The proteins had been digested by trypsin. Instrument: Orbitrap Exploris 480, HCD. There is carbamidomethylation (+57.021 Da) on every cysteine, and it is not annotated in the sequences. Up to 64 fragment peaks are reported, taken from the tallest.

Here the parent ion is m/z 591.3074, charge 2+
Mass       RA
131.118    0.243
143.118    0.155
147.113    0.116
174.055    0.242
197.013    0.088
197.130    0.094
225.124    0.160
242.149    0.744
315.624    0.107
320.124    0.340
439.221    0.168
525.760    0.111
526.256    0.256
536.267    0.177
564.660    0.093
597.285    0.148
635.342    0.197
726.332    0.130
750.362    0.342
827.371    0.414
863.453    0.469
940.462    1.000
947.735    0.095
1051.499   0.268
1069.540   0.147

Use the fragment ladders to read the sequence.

Given a precursor m/z of 591.3074 and a charge of 2+, the neutral mass equals 1180.600 Da.

The y series is read from the C-terminus and starts from water plus a proton (19.018):
y1 147.113: +128.095 = K
y3 439.221: +292.108 = maybe E + Y; order not shown
y4 526.256: +87.035 = S
y5 597.285: +71.029 = A
y6 726.332: +129.047 = E
y7 827.371: +101.039 = T
y8 940.462: +113.091 = L/I
Mass difference, last y ion to MH+: 241.15 = maybe L/I + Q; order not shown

These steps get as far as <gap 241.15>LTEAS<gap 292.108>K, leaving the gaps open. Read L as L or I.

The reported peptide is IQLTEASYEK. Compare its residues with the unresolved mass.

241.15: IQ, 241.143 by calculation
292.108: YE, 292.106 by calculation
Calculated mass 1180.598 Da; observed 1180.600 Da.

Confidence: 99%
Labelled peaks: 147.113 -> y_1, 439.221 -> y_3, 526.256 -> y_4, 597.285 -> y_5, 726.332 -> y_6, 827.371 -> y_7, 940.462 -> y_8, 242.149 -> b_2, 1051.499 -> y_9-NH3, 525.760 -> y_9-H2O²⁺, 225.124 -> b_2-NH3